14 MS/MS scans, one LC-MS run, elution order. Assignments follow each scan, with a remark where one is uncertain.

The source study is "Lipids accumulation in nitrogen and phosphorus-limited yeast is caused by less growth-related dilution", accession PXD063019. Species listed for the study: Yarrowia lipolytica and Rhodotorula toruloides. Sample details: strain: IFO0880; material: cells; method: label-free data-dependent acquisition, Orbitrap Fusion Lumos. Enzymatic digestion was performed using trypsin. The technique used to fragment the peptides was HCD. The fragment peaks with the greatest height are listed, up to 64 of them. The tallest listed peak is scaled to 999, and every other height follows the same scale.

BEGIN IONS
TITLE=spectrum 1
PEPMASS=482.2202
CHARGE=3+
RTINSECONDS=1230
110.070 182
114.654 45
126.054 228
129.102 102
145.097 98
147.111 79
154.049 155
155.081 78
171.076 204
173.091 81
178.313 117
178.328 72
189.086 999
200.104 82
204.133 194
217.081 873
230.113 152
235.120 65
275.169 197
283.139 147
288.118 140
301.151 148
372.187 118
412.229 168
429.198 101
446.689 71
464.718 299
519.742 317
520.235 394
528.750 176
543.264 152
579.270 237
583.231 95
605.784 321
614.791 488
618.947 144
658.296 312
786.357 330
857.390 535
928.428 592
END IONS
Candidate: SEATQAAQDMHAGK
Est. probability: 99%
Also possible: none found
Ions assigned:
  147.111 y1
  204.133 y2
  275.169 y3
  412.229 y4
  543.264 y5
  658.296 y6
  786.357 y7
  857.390 y8
  429.198 y8(2+)
  928.428 y9
  464.718 y9(2+)
  528.750 y10(2+)
  579.270 y11(2+)
  614.791 y12(2+)
  217.081 b2
  288.118 b3
  129.102 y1-H2O
  519.742 y10-H2O(2+)
  520.235 y10-NH3(2+)
  605.784 y12-H2O(2+)
  189.086 a2
  145.097 internal AT-CO
  155.081 internal AT-H2O
  173.091 internal AT
  200.104 internal QA
  230.113 internal TQ
  283.139 internal ATQ-H2O
  301.151 internal ATQ
  372.187 internal ATQA
  110.070 immonium H

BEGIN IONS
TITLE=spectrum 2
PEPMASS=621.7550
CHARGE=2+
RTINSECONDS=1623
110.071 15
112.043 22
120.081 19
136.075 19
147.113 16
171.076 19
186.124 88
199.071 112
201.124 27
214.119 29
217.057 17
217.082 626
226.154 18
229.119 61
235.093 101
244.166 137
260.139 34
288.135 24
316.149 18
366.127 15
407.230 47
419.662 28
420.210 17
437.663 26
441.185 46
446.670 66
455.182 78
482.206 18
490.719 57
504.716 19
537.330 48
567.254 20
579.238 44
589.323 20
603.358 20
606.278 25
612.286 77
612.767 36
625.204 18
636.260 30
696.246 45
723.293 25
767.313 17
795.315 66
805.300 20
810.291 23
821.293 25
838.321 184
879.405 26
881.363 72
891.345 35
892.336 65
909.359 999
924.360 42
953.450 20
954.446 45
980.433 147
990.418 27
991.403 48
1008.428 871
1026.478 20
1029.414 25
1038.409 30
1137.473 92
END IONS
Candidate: NVC(+125.05)HGSDAVES
Est. probability: 99%
Also possible: none found
Ions assigned:
  235.093 y2
  214.119 b2
  579.238 b4
  636.260 b5
  723.293 b6
  838.321 b7
  419.662 b7(2+)
  909.359 b8
  455.182 b8(2+)
  1008.428 b9
  504.716 b9(2+)
  1137.473 b10
  217.082 y2-H2O
  316.149 y3-H2O
  821.293 b7-NH3
  891.345 b8-H2O
  892.336 b8-NH3
  446.670 b8-NH3(2+)
  990.418 b9-H2O
  991.403 b9-NH3
  186.124 a2
  881.363 a8
  980.433 a9
  201.124 internal VE-CO
  229.119 internal VE
  366.127 internal C(+125.05)H
  110.071 immonium H

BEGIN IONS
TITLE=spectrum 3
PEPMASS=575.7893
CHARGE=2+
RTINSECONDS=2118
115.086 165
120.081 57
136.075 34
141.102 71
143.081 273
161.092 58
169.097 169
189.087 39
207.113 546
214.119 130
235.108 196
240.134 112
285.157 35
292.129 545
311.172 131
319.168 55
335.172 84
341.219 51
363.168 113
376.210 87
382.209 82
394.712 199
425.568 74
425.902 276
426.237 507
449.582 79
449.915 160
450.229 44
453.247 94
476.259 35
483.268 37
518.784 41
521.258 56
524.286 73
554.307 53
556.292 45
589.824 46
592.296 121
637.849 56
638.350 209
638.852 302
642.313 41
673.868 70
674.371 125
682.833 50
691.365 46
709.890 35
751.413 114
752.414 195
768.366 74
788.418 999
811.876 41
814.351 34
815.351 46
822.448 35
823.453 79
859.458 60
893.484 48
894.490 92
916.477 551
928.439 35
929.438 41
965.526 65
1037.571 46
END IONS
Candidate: SFGAPVAASTDK
Est. probability: 99%
Also possible: none found
Ions assigned:
  521.258 y5
  592.296 y6
  691.365 y7
  788.418 y8
  394.712 y8(2+)
  859.458 y9
  916.477 y10
  235.108 b2
  292.129 b3
  363.168 b4
  450.229 y10-NH3(2+)
  207.113 a2
  335.172 a4
  115.086 internal AA-CO
  141.102 internal AP-CO
  143.081 internal AA
  161.092 internal ST-CO
  169.097 internal AP
  189.087 internal ST
  426.237 internal PVAAS
  120.081 immonium F

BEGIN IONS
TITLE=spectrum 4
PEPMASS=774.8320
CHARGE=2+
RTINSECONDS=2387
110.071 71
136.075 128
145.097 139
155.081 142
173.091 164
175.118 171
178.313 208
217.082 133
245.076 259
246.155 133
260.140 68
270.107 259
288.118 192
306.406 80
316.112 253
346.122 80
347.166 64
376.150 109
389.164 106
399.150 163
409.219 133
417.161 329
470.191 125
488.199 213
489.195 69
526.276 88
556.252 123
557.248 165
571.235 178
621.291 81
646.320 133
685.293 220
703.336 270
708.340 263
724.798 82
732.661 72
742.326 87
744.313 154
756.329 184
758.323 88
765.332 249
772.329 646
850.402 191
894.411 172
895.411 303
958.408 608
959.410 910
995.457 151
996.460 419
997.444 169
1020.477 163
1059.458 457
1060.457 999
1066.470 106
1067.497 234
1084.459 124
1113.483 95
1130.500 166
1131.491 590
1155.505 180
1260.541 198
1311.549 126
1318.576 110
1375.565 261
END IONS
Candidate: ATDEATWSEM(+15.99)YAR at M+2
Est. probability: 99%
Also possible: none found
Ions assigned:
  175.118 y1
  246.155 y2
  409.219 y3
  556.252 y4
  685.293 y5
  772.329 y6
  958.408 y7
  1059.458 y8
  1130.500 y9
  173.091 b2
  288.118 b3
  417.161 b4
  488.199 b5
  894.411 y7-CH4SO
  995.457 y8-CH4SO
  1113.483 y9-NH3
  155.081 b2-H2O
  270.107 b3-H2O
  399.150 b4-H2O
  470.191 b5-H2O
  571.235 b6-H2O
  145.097 a2
  389.164 a4
  316.112 internal DEA
  346.122 internal TDE
  136.075 immonium Y
  895.411 y7-CH4SO isotope
  959.410 y7 isotope
  996.460 y8-CH4SO isotope
  1060.457 y8 isotope

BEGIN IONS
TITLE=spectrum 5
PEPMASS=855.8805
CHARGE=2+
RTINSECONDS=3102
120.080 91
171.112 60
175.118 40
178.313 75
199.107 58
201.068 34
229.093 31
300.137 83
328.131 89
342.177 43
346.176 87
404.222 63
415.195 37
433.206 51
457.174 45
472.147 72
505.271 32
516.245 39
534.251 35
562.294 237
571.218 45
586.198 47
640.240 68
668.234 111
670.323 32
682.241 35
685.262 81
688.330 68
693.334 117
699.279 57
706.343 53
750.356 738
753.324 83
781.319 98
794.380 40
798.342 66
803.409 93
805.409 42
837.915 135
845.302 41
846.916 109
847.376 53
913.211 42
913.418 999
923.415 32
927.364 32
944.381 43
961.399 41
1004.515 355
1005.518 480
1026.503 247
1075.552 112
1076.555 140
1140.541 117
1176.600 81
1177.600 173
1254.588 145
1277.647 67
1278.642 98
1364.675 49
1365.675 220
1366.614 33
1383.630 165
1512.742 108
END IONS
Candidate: VC(+125.05)ENNLYGMGTSAAR
Est. probability: 99%
Also possible: none found
Ions assigned:
  175.118 y1
  404.222 y4
  505.271 y5
  562.294 y6
  693.334 y7
  750.356 y8
  913.418 y9
  1026.503 y10
  1140.541 y11
  1254.588 y12
  1383.630 y13
  328.131 b2
  457.174 b3
  571.218 b4
  685.262 b5
  798.342 b6
  961.399 b7
  1366.614 y13-NH3
  668.234 b5-NH3
  781.319 b6-NH3
  944.381 b7-NH3
  300.137 a2
  847.376 precursor-NH3(2+)
  229.093 internal NN
  342.177 internal NNL
  472.147 internal C(+125.05)EN

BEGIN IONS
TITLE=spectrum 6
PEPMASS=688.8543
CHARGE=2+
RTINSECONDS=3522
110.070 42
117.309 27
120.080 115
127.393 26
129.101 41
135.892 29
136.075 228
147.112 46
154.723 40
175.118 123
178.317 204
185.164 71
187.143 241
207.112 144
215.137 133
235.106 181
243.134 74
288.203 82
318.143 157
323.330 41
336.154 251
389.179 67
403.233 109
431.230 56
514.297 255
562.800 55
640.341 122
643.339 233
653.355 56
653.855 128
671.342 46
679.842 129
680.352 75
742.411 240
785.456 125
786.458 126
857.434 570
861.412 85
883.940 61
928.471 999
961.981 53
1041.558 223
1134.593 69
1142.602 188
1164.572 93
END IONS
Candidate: YATIADVEPEIR
Est. probability: 99%
Also possible: none found
Ions assigned:
  175.118 y1
  288.203 y2
  514.297 y4
  643.339 y5
  742.411 y6
  857.434 y7
  928.471 y8
  1041.558 y9
  1142.602 y10
  235.106 b2
  336.154 b3
  562.800 y10-H2O(2+)
  318.143 b3-H2O
  431.230 b4-H2O
  207.112 a2
  187.143 internal TI-CO
  215.137 internal TI
  243.134 internal EI
  136.075 immonium Y

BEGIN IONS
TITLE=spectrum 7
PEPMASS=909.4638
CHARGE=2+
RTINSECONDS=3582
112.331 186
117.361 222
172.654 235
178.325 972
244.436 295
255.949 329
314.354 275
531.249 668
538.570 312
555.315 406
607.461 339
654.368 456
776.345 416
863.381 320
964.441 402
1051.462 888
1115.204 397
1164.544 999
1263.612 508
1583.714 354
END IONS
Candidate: AAVEALVLSTSSSAPSDGR
Est. probability: 90%
Also possible: none found
Ions assigned:
  531.249 y5
  776.345 y8
  863.381 y9
  1051.462 y11
  1164.544 y12
  1263.612 y13
  555.315 b6

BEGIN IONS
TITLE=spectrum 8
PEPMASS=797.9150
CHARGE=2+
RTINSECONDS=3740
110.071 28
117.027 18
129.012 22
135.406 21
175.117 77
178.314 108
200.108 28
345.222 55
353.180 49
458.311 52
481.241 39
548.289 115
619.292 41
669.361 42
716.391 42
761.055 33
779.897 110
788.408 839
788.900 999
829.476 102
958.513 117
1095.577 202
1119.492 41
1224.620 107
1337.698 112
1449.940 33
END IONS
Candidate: QQLEHELEEIGIR at M+1
Est. probability: 99%
Also possible: none found
Ions assigned:
  175.117 y1
  345.222 y3
  458.311 y4
  716.391 y6
  829.476 y7
  958.513 y8
  1095.577 y9
  548.289 y9(2+)
  1224.620 y10
  1337.698 y11
  669.361 y11(2+)
  353.180 b3-NH3
  481.241 b4-H2O
  1119.492 b9-NH3
  788.408 precursor-H2O(2+)
  788.900 precursor-NH3(2+)
  110.071 immonium H

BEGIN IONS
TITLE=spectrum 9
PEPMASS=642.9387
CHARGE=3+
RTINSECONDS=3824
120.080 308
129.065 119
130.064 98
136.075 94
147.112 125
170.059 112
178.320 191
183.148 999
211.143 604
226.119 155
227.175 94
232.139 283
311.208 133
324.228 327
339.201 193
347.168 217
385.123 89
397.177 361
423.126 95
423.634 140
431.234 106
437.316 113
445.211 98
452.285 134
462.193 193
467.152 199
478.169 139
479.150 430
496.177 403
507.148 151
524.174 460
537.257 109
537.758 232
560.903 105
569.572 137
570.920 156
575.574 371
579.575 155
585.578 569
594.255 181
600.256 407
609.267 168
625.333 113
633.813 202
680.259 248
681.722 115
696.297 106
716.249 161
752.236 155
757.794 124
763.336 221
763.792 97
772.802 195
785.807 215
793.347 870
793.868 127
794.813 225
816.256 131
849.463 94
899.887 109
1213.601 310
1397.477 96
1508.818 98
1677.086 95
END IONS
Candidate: GAPIIIANDTDPSFDDGR + an iron(III) ion in place of three protons (+52.911 Da) (site open)
Est. probability: 90%
Also possible: none found
Ions assigned:
  232.139 y2
  347.168 y3
  462.193 y4
  609.267 y5
  696.297 y6
  793.347 y7
  397.177 y7(2+)
  681.722 y12(2+)
  794.813 y14(2+)
  899.887 y16(2+)
  600.256 y16(3+)
  129.065 b2
  226.119 b3
  339.201 b4
  452.285 b5
  785.807 y14-H2O(2+)
  311.208 a4
  324.228 internal PII
  120.080 immonium F

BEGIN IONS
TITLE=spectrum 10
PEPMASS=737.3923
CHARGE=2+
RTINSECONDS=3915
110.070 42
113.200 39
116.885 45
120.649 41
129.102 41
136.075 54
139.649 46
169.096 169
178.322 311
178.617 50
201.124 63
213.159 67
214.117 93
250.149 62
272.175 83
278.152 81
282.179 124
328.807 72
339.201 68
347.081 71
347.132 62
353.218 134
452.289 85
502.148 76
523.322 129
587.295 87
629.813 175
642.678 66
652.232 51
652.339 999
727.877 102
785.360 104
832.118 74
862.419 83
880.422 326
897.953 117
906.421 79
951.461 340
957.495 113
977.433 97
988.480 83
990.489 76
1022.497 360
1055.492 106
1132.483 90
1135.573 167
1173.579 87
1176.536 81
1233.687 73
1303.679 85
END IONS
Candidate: PAAVALATDSHPPAR
Est. probability: 70%
Also possible: PAAVLAATDSHPPAR (5%)
Ions assigned, assuming the first:
  880.422 y8
  951.461 y9
  1135.573 y11
  169.096 b2
  339.201 b4
  523.322 b6
  862.419 y8-H2O
  110.070 immonium H

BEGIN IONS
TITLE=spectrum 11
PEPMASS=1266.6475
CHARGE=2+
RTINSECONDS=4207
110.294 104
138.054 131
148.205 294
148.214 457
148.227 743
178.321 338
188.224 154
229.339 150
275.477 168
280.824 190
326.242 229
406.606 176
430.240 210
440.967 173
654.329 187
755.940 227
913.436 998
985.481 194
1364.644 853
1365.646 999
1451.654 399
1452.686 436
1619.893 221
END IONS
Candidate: LLVLSAN(+0.98)GNVVSPPDAAPPSSDSPAR
Est. probability: 45%
Also possible: LLVLSANGN(+0.98)VVSPPDAAPPSSDSPAR (15%)
Ions assigned, assuming the first:
  430.240 y4
  913.436 y9
  1364.644 y14
  1451.654 y15
  326.242 b3
  1365.646 y14 isotope

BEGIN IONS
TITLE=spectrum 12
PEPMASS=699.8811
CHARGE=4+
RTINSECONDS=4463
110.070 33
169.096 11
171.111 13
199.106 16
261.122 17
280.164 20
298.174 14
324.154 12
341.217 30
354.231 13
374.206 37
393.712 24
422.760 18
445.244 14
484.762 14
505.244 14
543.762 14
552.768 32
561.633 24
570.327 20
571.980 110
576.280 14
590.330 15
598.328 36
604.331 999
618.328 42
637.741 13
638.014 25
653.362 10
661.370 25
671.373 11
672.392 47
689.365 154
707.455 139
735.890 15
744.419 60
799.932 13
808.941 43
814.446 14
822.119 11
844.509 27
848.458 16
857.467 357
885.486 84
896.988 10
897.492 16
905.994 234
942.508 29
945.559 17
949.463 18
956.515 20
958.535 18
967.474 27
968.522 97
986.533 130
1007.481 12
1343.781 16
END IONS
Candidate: APFPYLPVTPPEGSPSTLTHPLRPPK
Est. probability: 99%
Also possible: none found
Ions assigned:
  341.217 y3
  171.111 y3(2+)
  707.455 y6
  354.231 y6(2+)
  844.509 y7
  422.760 y7(2+)
  945.559 y8
  1343.781 y12
  672.392 y12(2+)
  744.419 y14(2+)
  808.941 y15(2+)
  857.467 y16(2+)
  571.980 y16(3+)
  905.994 y17(2+)
  604.331 y17(3+)
  956.515 y18(2+)
  638.014 y18(3+)
  169.096 b2
  576.280 b5
  689.365 b6
  885.486 b8
  986.533 b9
  799.932 y15-H2O(2+)
  848.458 y16-H2O(2+)
  896.988 y17-H2O(2+)
  968.522 b9-H2O
  661.370 a6
  958.535 a9
  199.106 internal TP
  261.122 internal PY
  280.164 internal PVT-H2O
  298.174 internal PVT
  324.154 internal PPE
  374.206 internal PYL
  505.244 internal PFPY
  570.327 internal PYLPV
  618.328 internal PFPYL
  671.373 internal PYLPVT
  110.070 immonium H
  897.492 y17-H2O(2+) isotope

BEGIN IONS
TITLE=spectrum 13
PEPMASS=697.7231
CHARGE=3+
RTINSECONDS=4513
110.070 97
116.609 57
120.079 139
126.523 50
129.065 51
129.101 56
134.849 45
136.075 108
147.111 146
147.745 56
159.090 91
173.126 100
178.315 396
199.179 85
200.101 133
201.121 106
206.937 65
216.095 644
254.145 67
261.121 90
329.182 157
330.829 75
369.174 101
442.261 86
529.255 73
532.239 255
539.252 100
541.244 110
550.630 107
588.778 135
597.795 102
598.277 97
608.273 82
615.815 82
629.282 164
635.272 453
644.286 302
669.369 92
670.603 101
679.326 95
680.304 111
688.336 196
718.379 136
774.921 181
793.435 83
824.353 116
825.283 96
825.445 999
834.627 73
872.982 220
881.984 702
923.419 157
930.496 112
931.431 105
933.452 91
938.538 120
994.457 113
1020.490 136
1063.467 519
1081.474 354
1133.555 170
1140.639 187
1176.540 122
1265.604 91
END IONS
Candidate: TNILTLH(+15.99)AAPLHTFTPTVK
Est. probability: 70%
Also possible: none found
Ions assigned:
  147.111 y1
  793.435 y7
  930.496 y8
  1140.639 y10
  718.379 y13(2+)
  774.921 y14(2+)
  825.445 y15(2+)
  881.984 y16(2+)
  938.538 y17(2+)
  216.095 b2
  329.182 b3
  442.261 b4
  129.101 y1-H2O
  872.982 y16-H2O(2+)
  110.070 immonium H
  120.079 immonium F

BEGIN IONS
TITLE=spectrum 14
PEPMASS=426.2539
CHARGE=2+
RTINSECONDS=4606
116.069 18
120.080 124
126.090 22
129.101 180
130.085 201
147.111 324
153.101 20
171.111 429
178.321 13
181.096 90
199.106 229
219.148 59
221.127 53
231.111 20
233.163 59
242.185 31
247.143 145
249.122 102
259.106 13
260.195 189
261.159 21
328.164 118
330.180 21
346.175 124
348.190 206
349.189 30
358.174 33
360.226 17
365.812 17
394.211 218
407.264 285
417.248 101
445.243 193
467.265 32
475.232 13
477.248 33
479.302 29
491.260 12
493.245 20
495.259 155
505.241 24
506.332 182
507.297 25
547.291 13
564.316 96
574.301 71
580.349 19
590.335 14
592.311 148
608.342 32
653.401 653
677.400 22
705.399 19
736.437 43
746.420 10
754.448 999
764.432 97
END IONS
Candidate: PTFVFIK
Est. probability: 99%
Also possible: none found
Ions assigned:
  147.111 y1
  260.195 y2
  407.264 y3
  506.332 y4
  653.401 y5
  754.448 y6
  199.106 b2
  346.175 b3
  445.243 b4
  592.311 b5
  705.399 b6
  129.101 y1-H2O
  130.085 y1-NH3
  242.185 y2-H2O
  736.437 y6-H2O
  181.096 b2-H2O
  328.164 b3-H2O
  574.301 b5-H2O
  171.111 a2
  564.316 a5
  677.400 a6
  417.248 precursor-H2O(2+)
  219.148 internal FV-CO
  221.127 internal TF-CO
  231.111 internal TF-H2O
  233.163 internal FI-CO
  247.143 internal FV
  249.122 internal TF
  261.159 internal FI
  330.180 internal TFV-H2O
  348.190 internal TFV
  360.226 internal VFI
  394.211 internal FVF
  495.259 internal TFVF
  507.297 internal FVFI
  120.080 immonium F